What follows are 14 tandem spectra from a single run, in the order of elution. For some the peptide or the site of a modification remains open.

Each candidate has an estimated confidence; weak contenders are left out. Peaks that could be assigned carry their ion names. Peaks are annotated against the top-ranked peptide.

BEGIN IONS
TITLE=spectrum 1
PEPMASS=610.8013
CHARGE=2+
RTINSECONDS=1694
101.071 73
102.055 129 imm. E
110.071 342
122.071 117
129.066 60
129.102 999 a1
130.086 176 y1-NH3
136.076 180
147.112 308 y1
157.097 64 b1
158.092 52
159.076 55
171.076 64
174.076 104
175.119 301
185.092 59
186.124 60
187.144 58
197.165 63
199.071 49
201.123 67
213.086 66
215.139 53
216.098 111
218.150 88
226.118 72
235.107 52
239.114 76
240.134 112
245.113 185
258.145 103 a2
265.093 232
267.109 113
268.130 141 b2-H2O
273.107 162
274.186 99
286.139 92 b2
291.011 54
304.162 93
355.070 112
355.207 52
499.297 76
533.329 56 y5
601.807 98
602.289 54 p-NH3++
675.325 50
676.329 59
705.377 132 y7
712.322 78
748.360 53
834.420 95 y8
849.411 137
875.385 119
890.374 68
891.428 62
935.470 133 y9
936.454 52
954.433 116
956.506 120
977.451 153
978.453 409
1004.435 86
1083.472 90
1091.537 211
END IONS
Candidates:
1) (+27.99)-KETEGDVTSVK (prob. 75%)
2) K(+27.99)ETEGDVTSVK (prob. 10%)
Precursor neutral mass: 1219.588 Da

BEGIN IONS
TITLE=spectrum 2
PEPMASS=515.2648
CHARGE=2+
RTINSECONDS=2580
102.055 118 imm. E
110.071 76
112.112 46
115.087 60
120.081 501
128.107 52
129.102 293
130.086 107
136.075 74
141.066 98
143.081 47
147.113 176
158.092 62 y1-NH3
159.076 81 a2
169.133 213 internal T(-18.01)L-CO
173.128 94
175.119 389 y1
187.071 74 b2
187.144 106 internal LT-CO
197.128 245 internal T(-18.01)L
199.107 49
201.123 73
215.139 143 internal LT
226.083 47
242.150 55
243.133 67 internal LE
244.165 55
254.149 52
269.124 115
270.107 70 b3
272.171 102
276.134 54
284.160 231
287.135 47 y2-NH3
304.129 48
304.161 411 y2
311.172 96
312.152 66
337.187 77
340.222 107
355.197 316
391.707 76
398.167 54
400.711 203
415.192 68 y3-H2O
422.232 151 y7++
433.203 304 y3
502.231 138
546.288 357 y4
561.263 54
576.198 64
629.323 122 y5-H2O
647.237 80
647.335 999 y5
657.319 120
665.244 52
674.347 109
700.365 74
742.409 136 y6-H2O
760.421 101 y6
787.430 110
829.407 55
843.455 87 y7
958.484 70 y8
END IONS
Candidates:
1) ADT(-18.01)LTLEER (prob. 65%)
2) ADTLT(-18.01)LEER (prob. 20%)
Precursor neutral mass: 1028.515 Da

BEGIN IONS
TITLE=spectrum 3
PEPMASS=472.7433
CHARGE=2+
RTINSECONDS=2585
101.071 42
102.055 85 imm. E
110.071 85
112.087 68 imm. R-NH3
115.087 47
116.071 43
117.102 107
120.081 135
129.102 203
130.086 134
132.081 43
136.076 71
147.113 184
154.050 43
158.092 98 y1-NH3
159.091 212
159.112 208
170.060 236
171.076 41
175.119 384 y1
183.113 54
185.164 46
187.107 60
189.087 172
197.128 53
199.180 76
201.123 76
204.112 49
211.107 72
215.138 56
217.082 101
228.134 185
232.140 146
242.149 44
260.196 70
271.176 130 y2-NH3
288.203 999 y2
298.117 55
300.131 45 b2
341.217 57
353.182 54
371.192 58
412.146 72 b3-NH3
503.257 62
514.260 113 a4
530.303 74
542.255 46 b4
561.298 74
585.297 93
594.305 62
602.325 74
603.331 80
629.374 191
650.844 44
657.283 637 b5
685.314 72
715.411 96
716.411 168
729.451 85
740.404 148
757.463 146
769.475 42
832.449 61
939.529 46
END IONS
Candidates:
1) (+27.99)-DRELDLR (prob. 70%)
Precursor neutral mass: 943.472 Da

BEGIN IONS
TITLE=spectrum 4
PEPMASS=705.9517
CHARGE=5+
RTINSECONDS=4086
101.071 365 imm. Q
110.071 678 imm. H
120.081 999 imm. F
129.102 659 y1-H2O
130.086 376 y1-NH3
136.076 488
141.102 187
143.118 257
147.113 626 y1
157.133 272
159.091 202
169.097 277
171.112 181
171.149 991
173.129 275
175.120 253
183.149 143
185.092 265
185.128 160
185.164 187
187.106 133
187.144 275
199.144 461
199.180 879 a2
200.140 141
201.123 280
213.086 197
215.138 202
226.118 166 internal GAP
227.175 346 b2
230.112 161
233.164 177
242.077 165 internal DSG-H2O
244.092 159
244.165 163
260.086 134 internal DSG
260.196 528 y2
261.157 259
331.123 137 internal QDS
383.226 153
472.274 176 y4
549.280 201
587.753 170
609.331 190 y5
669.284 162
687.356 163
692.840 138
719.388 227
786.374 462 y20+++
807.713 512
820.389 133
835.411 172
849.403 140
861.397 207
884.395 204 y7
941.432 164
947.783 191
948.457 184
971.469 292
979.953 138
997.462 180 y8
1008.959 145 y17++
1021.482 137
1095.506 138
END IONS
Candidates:
1) LLQDSGAPDGTLNIIHGQHEAVNFIC(+57.02)DHPDIK as its M+1 isotope (prob. 75%)
2) LLQDSGAPDGTLN(+0.98)IIHGQHEAVNFIC(+57.02)DHPDIK (prob. 5%)
Precursor neutral mass: 3524.722 Da (M+1 peak)

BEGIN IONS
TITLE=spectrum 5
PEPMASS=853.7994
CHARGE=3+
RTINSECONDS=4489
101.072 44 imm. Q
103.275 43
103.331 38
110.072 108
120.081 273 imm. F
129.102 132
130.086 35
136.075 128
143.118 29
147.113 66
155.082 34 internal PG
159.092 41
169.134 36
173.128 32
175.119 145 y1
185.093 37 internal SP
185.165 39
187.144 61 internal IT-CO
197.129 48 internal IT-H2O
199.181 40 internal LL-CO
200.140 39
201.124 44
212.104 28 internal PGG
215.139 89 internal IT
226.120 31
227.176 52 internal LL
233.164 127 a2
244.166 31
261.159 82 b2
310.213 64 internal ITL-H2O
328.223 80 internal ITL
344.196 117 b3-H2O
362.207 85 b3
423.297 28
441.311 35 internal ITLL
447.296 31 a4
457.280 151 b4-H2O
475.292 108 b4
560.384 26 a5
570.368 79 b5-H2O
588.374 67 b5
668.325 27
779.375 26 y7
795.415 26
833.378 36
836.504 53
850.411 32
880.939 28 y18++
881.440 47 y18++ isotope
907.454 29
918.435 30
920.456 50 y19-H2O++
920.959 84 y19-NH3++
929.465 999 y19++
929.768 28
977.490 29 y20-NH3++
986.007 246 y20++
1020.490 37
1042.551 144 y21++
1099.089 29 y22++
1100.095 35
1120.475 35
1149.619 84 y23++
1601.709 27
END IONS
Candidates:
1) FITLLLPGGAQTAVRPGSPSTSTMR as its M+1 isotope (prob. 90%)
Precursor neutral mass: 2558.376 Da (M+1 peak)

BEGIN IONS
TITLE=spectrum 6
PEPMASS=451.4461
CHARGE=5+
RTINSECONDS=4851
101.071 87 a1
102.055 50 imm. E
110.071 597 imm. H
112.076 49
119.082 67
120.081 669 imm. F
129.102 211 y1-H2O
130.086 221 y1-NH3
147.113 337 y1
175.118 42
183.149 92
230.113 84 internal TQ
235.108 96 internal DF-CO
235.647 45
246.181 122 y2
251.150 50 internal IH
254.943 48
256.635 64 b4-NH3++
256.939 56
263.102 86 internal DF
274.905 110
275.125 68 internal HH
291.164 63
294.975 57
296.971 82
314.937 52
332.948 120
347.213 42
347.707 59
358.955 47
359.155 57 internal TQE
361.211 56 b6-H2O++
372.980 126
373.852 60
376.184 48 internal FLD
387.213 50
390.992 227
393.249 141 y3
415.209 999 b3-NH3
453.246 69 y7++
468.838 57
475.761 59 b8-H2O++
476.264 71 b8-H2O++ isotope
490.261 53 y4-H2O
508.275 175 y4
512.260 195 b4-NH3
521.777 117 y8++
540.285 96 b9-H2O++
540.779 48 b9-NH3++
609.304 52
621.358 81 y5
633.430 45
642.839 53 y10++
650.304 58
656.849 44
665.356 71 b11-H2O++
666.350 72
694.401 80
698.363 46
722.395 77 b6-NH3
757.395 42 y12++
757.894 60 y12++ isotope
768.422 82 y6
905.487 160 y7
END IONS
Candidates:
1) QFRPPITQEIHHFLDFVK as its M+1 isotope (prob. 95%)
Precursor neutral mass: 2252.194 Da (M+1 peak)

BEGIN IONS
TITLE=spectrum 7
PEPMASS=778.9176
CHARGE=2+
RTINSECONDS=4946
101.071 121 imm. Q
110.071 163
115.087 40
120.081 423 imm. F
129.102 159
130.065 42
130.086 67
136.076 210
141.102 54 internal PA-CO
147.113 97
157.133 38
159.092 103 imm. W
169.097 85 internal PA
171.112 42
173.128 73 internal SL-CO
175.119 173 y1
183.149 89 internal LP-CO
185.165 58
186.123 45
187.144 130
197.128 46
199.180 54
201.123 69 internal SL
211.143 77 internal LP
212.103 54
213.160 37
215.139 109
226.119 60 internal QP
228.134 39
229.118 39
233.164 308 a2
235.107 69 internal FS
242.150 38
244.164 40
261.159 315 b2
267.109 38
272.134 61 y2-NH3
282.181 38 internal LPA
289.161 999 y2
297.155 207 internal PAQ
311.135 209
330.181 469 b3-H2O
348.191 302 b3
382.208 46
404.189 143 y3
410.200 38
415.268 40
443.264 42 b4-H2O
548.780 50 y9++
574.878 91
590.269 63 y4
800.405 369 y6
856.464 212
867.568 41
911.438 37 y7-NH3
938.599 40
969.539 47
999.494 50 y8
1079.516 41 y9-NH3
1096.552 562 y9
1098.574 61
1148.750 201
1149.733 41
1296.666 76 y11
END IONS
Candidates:
1) LFSLPAQPLWN(+0.98)NR (prob. 99%)
Mass error: +3.8 ppm; Precursor neutral mass: 1555.821 Da

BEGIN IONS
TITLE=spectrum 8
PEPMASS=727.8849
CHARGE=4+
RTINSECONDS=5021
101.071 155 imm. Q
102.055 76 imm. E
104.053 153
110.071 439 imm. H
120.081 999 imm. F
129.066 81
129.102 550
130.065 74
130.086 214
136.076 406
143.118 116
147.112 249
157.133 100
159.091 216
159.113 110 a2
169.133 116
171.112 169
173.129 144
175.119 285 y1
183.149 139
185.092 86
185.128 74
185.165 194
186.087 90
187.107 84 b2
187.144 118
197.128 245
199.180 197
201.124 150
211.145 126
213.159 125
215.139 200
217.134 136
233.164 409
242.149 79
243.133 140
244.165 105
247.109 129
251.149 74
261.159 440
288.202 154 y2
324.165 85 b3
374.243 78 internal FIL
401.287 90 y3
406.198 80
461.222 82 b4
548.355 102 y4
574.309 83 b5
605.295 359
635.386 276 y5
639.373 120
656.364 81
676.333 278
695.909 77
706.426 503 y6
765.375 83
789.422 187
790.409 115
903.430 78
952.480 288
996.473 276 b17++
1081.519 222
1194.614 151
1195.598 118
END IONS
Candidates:
1) SVHHIFSVQENNHLSFDPLASFILR as its M+1 isotope (prob. 98%)
Precursor neutral mass: 2907.510 Da (M+1 peak)

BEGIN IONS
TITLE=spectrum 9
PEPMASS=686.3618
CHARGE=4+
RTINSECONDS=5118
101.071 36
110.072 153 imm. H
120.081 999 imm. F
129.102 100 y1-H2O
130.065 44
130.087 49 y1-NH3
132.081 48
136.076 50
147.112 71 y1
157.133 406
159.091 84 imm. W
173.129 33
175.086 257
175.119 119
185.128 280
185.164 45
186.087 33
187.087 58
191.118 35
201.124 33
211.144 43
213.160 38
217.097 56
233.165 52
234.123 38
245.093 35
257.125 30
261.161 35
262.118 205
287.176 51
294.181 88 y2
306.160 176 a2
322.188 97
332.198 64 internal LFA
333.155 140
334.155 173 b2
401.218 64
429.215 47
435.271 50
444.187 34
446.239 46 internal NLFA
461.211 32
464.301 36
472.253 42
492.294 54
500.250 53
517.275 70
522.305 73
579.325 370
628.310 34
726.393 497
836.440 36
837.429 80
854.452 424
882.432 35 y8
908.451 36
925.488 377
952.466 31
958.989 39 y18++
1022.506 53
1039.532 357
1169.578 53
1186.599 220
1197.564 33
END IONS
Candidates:
1) FWVLAAHPNLNLFAAGHDGGM(+15.99)IVFK as its M+1 isotope (prob. 45%)
Precursor neutral mass: 2741.418 Da (M+1 peak)

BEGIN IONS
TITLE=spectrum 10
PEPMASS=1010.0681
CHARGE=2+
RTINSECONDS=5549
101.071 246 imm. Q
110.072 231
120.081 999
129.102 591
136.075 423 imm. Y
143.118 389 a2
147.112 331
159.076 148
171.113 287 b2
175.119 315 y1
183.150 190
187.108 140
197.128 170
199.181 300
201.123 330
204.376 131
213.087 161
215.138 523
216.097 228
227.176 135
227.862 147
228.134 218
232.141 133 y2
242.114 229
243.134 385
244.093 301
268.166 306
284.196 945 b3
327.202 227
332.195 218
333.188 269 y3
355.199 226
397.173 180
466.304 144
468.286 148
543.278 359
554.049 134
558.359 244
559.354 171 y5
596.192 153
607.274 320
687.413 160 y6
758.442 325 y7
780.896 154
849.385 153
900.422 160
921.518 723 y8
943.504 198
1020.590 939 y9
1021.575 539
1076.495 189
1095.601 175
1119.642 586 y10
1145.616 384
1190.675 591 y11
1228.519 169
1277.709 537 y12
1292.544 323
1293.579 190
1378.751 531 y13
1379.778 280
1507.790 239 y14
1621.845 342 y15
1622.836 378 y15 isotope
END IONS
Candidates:
1) GIIINETSAVVYAQLLTGR as its M+1 isotope (prob. 75%)
2) GIIIN(+0.98)ETSAVVYAQLLTGR (prob. 20%)
Precursor neutral mass: 2018.122 Da (M+1 peak)

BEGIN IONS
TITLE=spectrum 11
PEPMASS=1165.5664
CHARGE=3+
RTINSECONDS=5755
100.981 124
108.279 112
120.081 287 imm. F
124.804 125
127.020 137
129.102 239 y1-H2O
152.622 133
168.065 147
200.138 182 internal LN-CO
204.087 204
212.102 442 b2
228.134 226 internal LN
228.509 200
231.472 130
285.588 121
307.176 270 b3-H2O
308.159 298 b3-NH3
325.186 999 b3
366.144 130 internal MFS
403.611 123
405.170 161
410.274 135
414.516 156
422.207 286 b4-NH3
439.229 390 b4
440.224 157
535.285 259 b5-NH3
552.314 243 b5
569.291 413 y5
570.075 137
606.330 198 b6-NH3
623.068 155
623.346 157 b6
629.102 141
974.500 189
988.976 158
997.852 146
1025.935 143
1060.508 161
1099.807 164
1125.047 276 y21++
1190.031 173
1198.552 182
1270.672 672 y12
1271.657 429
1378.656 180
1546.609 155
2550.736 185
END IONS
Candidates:
1) NPLNLADLDMFSSVNC(+57.02)SSEKPLSFSAVFSTSK as its M+2 isotope (prob. 85%)
Precursor neutral mass: 3493.677 Da (M+2 peak)

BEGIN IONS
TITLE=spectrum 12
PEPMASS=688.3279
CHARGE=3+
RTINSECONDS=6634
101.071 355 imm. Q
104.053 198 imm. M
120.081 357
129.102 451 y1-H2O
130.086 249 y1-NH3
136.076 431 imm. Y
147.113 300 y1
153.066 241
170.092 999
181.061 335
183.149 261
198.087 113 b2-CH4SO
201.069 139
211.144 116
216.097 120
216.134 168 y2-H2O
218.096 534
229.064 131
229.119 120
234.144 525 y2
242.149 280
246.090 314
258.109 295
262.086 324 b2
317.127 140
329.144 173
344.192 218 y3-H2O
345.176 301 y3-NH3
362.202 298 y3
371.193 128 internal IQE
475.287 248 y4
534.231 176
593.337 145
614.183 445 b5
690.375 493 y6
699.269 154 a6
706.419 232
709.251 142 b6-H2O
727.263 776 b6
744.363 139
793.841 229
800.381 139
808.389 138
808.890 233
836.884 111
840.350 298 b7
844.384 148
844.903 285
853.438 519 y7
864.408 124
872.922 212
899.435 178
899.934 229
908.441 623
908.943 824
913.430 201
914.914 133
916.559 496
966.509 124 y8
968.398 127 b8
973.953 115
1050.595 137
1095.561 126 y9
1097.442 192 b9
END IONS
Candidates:
1) NM(+15.99)AEQIIQEIYSQIQSK plus an aluminium ion in place of three protons (+23.958 Da), site not determined (prob. 90%)
Precursor neutral mass: 2061.962 Da

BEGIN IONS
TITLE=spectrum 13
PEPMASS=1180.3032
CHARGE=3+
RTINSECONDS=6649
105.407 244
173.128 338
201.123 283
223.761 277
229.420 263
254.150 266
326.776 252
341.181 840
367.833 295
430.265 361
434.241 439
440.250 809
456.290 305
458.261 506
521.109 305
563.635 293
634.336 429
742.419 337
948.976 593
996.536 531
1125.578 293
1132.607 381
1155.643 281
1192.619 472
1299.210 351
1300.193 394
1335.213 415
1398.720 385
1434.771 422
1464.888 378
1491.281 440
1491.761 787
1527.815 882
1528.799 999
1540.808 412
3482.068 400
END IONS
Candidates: not identified
Precursor neutral mass: 3537.888 Da

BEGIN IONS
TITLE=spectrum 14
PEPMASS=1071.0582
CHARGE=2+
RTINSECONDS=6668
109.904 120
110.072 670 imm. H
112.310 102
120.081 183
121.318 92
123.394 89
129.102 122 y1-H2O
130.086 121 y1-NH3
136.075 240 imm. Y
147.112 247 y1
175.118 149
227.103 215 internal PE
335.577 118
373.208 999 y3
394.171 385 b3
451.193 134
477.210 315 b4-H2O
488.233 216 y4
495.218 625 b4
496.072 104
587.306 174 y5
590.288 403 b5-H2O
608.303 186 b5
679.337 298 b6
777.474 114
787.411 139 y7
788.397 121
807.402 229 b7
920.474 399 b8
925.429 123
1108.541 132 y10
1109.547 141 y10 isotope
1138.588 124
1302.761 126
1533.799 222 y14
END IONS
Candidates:
1) (+27.99)-DIHTLAQLISAYSLVDPEK (prob. 85%)
Mass error: -1.6 ppm; Precursor neutral mass: 2140.102 Da

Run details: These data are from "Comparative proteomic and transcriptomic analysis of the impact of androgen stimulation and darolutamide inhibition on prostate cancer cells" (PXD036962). Origin (species): Homo sapiens. Enzyme used for proteolysis: trypsin. Fragmentation was carried out by HCD, with Q Exactive Plus as the instrument.